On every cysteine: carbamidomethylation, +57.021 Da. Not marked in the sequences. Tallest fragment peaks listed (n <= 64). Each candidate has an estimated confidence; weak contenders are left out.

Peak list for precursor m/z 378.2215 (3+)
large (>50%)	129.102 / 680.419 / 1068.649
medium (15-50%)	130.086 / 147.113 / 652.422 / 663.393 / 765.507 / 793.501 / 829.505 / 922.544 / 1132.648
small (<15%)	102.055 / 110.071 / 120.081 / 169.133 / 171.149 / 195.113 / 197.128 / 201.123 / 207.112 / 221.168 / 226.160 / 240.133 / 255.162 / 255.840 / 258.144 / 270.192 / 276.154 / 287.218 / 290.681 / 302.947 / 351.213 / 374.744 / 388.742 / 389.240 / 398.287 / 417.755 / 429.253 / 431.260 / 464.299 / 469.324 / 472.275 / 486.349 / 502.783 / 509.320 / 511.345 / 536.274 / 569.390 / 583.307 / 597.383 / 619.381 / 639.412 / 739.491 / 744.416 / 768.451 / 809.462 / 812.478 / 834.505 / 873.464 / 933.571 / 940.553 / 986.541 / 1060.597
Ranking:
1. RLKAQM(ox)IEK (0.99)
Share of listed intensity explained: 48%; Bond coverage: 7 of 8; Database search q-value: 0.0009; Organism: Homo sapiens
Matched peaks: 147.113 = y1 | 276.154 = y2 | 389.240 = y3 | 536.274 = y4 | 270.192 = b2 | 398.287 = b3 | 469.324 = b4 | 597.383 = b5 | 744.416 = b6 | 429.253 = b7^2 | 986.541 = b8 | 129.102 = y1-H2O | 130.086 = y1-NH3 | 258.144 = y2-H2O | 472.275 = y4-CH4SO | 226.160 = b4-H2O^2 | 290.681 = b5-NH3^2 | 680.419 = b6-CH4SO | 793.501 = b7-CH4SO | 922.544 = b8-CH4SO | 569.390 = a5 | 1132.648 = p | 102.055 = immonium E

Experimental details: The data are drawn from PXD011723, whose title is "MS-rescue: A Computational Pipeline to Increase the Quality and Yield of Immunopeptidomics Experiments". The sample was obtained from Homo sapiens. The analysis was done without digesting the sample with a protease. The peptides were measured on Orbitrap Fusion Lumos.